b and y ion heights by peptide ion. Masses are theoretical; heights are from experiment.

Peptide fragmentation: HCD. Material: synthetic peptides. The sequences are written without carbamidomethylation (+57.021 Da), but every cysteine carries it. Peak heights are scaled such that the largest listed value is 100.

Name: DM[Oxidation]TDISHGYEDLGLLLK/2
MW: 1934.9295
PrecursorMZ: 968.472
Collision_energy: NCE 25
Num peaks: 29
147.113 31 y1
260.197 54 y2
263.070 15 b2
373.281 38 y3
479.144 38 b4
543.386 23 y5
592.228 31 b5
629.346 15 y11²⁺
656.471 85 y6
672.862 8 y12²⁺
679.260 15 b6
725.793 62 b13²⁺
729.404 23 y13²⁺
771.497 15 y7
782.335 62 b14²⁺
786.917 15 y14²⁺
816.319 38 b7
837.441 46 y15²⁺
838.877 54 b15²⁺
873.341 8 b8
895.419 23 b16²⁺
900.540 15 y8
910.959 100 y16²⁺
1063.603 23 y9
1120.625 62 y10
1257.684 38 y11
1280.474 31 b11
1344.716 38 y12
1393.558 8 b12

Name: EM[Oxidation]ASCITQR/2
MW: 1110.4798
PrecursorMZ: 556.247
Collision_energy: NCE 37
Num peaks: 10
175.119 30 y1
277.085 14 b2
303.178 16 y2
339.174 3 y5²⁺
348.122 4 b3
404.225 62 y3
517.309 39 y4
677.340 55 y5
764.372 71 y6
835.409 100 y7

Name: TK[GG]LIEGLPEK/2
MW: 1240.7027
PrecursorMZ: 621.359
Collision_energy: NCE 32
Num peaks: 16
147.113 17 y1
276.155 6 y2
344.193 20 b2
373.208 100 y3
457.277 22 b3
486.292 5 y4
543.314 20 y5
570.361 6 b4
570.835 7 y9²⁺
672.356 31 y6
699.404 3 b5
756.425 7 b6
785.440 45 y7
869.509 15 b7
898.524 83 y8
1140.662 3 y9

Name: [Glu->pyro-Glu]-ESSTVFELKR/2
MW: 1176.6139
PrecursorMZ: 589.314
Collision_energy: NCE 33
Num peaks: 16
175.119 17 y1
199.071 2 b2
286.103 2 b3
303.214 9 y2
346.708 9 y5²⁺
387.151 19 b4
396.242 7 y6²⁺
416.298 18 y3
446.766 5 y7²⁺
486.219 8 b5
490.282 4 y8²⁺
545.341 28 y4
633.288 2 b6
692.409 100 y5
791.477 22 y6
892.525 4 y7

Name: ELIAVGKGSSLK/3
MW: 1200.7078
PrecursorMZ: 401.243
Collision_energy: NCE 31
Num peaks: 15
147.113 23 y1
243.134 5 b2
260.197 4 y2
338.703 48 y7²⁺
347.229 4 y3
388.237 62 y8²⁺
423.756 100 y9²⁺
434.261 2 y4
480.298 23 y10²⁺
491.282 36 y5
536.840 2 y11²⁺
619.377 7 y6
676.399 63 y7
775.467 14 y8
846.504 9 y9

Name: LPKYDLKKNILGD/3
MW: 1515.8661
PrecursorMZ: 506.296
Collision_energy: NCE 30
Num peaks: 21
134.045 16 y1
191.066 30 y2
211.144 9 b2
304.150 5 y3
339.239 2 b3
394.237 5 y7²⁺
450.779 59 y8²⁺
502.302 2 b4
550.827 14 b9²⁺
589.824 7 y10²⁺
607.369 45 b10²⁺
617.329 30 b5
653.872 32 y11²⁺
659.372 9 y6
663.911 18 b11²⁺
692.422 7 b12²⁺
702.398 100 y12²⁺
730.413 5 b6
787.467 2 y7
900.551 2 y8
1178.642 5 y10

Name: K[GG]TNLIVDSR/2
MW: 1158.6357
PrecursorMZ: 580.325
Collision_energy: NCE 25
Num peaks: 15
175.119 3 y1
262.151 92 y2
344.193 24 b2
377.178 30 y3
458.236 13 b3
476.246 54 y4
571.320 100 b4
589.330 57 y5
684.404 31 b5
702.414 21 y6
783.472 15 b6
816.457 66 y7
898.499 32 b7
917.505 22 y8
985.531 2 b8

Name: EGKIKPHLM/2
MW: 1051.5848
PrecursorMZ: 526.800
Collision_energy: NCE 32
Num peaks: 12
150.058 32 y1
263.142 49 y2
315.166 16 b3
400.201 29 y3
428.250 37 b4
433.768 19 y7²⁺
452.274 37 b8²⁺
462.278 29 y8²⁺
497.254 100 y4
625.349 56 y5
738.433 51 y6
790.457 34 b7

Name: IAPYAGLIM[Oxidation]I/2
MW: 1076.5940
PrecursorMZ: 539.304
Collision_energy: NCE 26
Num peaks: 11
132.102 37 y1
185.128 31 b2
279.137 100 y2
392.221 26 y3
445.245 8 b4
516.282 8 b5
573.303 11 b6
686.387 44 b7
799.471 26 b8
893.480 43 y8
946.507 21 b9

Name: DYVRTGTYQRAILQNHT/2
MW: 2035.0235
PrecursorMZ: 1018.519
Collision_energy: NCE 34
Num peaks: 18
257.124 25 y2
279.098 22 b2
371.167 14 y3
378.166 6 b3
499.226 8 y4
534.267 17 b4
612.310 17 y5
620.807 6 b10²⁺
635.315 3 b5
725.394 6 y6
796.431 8 y7
829.940 6 y14²⁺
833.439 11 b14²⁺
879.474 6 y15²⁺
890.460 19 b15²⁺
956.447 3 b8
958.990 47 b16²⁺
961.006 100 y16²⁺

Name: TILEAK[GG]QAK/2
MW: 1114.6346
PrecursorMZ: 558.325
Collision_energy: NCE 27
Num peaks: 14
147.113 4 y1
215.139 51 b2
218.150 3 y2
328.223 9 b3
346.208 4 y3
451.259 40 y7²⁺
457.266 3 b4
507.801 4 y8²⁺
528.303 1 b5
588.346 9 y4
659.383 26 y5
788.426 41 y6
901.510 100 y7
969.536 2 b8